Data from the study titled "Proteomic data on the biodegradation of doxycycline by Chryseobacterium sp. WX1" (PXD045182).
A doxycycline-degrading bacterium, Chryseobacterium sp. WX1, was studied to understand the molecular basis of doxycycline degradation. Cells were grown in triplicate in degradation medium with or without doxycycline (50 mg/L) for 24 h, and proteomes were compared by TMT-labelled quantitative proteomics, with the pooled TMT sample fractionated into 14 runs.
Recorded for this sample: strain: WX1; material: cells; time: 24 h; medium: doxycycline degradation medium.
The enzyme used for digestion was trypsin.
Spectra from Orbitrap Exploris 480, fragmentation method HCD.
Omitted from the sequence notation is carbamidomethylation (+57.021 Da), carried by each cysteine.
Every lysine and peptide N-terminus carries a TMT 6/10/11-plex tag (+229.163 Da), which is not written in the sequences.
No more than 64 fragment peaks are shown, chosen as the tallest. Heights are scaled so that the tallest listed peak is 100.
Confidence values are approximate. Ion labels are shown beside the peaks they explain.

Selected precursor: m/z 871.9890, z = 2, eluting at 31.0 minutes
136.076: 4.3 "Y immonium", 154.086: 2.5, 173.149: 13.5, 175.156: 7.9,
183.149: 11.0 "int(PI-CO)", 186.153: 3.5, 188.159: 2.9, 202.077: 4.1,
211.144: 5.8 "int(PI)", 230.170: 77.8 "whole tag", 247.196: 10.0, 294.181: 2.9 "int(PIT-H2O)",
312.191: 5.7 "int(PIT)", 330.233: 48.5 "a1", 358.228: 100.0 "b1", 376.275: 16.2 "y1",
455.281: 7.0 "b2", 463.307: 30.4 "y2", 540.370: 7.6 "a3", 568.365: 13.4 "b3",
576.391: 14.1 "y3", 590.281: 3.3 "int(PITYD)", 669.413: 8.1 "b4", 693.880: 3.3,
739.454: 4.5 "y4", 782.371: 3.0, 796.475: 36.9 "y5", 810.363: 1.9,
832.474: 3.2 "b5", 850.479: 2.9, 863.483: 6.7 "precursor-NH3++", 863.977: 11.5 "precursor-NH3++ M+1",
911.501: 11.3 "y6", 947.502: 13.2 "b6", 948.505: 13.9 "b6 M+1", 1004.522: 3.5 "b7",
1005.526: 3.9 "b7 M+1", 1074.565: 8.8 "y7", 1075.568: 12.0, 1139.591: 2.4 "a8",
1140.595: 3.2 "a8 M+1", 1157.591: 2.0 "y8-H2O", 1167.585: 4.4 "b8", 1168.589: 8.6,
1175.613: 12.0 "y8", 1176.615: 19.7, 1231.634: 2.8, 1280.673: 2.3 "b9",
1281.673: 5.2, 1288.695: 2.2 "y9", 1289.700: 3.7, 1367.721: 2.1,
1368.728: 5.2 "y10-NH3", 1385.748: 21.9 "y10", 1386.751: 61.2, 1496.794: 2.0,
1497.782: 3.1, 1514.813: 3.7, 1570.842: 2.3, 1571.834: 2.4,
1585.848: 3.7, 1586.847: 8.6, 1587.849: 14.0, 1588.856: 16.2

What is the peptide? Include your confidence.
1) QPITYDGYISK | 99%

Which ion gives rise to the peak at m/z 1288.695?
It is y9 at m/z 1288.695: the last 9 residues (ITYDGYISK), charge 1+.

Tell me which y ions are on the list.
y1, y2, y3, y4, y5, y6, y7, y8, y9 and y10.

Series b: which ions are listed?
b1, b2, b3, b4, b5, b6, b7, b8 and b9.